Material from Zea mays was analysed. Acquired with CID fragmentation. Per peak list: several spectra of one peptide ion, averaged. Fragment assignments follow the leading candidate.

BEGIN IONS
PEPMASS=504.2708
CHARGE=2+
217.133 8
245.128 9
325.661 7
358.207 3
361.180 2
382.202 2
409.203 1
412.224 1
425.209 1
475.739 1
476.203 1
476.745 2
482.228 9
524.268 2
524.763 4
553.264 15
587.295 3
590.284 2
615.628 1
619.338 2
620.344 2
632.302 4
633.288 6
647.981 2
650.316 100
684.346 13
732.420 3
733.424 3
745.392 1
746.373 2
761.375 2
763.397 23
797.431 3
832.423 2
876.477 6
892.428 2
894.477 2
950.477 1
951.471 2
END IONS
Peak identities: 217.133: a2, 245.128: b2, 325.661: y6²⁺, 358.207: b3, 382.202: y7²⁺, 425.209: y3, 476.203: int(PAGYS), 482.228: y4, 553.264: y5, 632.302: y6-H2O, 633.288: y6-NH3, 650.316: y6, 745.392: y7-H2O, 746.373: b7, 763.397: y7, 876.477: y8
Peptide matches:
* MLLPAGYSR [99%]
PTMs: none; Explained intensity: 78%; Cleavages seen: 7 of 8; Stretches of unproven order: S8-R9